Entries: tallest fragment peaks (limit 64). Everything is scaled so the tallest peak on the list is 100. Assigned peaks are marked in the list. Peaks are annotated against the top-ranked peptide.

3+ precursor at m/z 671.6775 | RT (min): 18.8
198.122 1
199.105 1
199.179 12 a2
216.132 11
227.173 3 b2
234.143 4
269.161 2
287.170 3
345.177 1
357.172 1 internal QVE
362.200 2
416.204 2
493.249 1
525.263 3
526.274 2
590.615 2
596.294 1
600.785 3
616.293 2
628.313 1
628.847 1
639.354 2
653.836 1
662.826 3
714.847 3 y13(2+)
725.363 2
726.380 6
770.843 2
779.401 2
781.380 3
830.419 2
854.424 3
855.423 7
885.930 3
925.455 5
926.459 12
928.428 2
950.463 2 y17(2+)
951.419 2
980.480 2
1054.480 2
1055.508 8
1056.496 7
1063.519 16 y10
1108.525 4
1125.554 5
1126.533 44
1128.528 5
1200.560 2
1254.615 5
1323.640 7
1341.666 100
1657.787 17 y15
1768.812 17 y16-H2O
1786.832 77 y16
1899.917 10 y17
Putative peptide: IIETQVEHPNAPSHSTPR
Confidence: high, 90%
Alternative assignments: none found
Modifications: none
Theoretical neutral mass: 2012.0076 Da
Backbone bonds with an ion: 5 of 17
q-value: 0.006
Measured neutral mass: 2012.011 Da
Order not shown by the fragments: T4-Q5, V6-H8, P9-R18

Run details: Species sampled: Drosophila melanogaster. Affinity purification coupled to mass spectrometry was used to identify proteins associated with four Polycomb Response Element DNA-binding factors (Combgap, Psq, Zeste and Adf1) in Drosophila. Nuclear extracts from S2 cells were immunoprecipitated with polyclonal antibodies against each factor or with non-immune rabbit IgG as a control, each in triplicate. Sample conditions: strain: S2 cells; material: nuclear extract; extract: immunoprecipitation eluate. Protease for the digest: trypsin. Data were collected on Orbitrap Fusion Lumos.